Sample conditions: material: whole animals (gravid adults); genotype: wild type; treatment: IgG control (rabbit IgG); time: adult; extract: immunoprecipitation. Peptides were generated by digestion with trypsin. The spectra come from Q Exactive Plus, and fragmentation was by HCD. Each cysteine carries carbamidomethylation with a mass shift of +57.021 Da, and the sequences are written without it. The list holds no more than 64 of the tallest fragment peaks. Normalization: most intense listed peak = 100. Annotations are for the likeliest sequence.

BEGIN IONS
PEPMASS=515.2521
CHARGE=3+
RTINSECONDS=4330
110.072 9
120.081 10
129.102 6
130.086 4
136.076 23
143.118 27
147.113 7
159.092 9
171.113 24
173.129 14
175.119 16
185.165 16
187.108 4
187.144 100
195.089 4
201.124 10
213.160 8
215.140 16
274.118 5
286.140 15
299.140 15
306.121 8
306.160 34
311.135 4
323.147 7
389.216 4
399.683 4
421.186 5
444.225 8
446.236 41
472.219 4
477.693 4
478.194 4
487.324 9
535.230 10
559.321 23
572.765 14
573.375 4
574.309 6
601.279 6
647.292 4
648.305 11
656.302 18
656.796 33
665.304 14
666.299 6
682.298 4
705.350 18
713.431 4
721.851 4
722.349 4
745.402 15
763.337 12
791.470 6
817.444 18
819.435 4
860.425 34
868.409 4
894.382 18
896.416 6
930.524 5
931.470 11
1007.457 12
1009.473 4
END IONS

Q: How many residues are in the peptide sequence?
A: It has 13 residues.

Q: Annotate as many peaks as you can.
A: 175.119 y1 +R; 306.160 y2 +M; 421.186 y3 +D; 535.230 y4 +N; 648.305 y5 +L; 763.337 y6 +D; 894.382 y7 +M; 1007.457 y8 +L; 572.765 y9++ +H; 601.279 y10++ +G; 665.304 y11++ +Q; 721.851 y12++ +L; 215.140 b2 +TL; 896.416 b8; 656.302 y11-H2O++; 656.796 y11-NH3++; 187.144 a2; 195.089 int GH; 323.147 int QGH; 110.072 Imm-H; 722.349 y12++ isotope

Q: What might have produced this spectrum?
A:
  TLQGHLMDLNDMR	very high, 99%

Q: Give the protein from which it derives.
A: Uncharacterized protein (WBGene00104946, A0A8R1YFW3, Pristionchus pacificus), residues 267 to 279.

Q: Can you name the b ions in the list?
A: b2 and b8.